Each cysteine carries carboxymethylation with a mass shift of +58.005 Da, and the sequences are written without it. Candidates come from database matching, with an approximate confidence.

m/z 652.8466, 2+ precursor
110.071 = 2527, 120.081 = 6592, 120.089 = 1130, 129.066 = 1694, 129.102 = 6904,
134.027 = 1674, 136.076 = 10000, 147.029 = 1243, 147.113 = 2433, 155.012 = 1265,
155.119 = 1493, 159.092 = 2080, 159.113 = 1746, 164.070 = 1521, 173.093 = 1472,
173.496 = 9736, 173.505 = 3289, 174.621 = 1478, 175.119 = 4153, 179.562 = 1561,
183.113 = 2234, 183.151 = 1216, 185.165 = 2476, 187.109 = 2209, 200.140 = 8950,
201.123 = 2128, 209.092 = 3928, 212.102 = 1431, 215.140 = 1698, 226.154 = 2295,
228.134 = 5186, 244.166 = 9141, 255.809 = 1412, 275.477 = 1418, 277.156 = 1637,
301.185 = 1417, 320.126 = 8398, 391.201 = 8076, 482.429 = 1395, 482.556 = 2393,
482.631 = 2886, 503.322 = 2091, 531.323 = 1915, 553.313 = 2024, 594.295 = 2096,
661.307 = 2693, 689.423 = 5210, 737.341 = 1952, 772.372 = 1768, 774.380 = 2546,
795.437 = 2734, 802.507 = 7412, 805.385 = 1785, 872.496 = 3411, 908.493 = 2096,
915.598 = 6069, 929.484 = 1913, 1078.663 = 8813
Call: [+27.9949]-YQINNISTVPK (confidence 90%)
Modifications: formylation on the N-terminus
Molecular formula: C58H93N15O19
Cleavages seen: 6 of 10
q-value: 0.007
Source protein: Tight junction protein 1 (TJP1, Q07157)
Species: Homo sapiens
Observed mass: 1303.679 Da
Order not fixed by the main ion series: Y1-Q2, S7-V9
Fragment annotation:
- y1, 147.113
- y2, 244.166
- y5, 531.323
- y8, 872.496
- b2, 320.126
- b5, 661.307
- b6, 774.380
- y1-H2O, 129.102
- y2-H2O, 226.154
- a1, 164.070
- immonium Y, 136.076

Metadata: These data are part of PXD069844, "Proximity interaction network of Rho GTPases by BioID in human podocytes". Sample origin: Homo sapiens. Conditions of this sample: material: immortalized podocytes, streptavidin pulldown; treatment: BioID bait Cdc42; genotype: wild type. Enzyme used for proteolysis: trypsin. The data come from Orbitrap Fusion.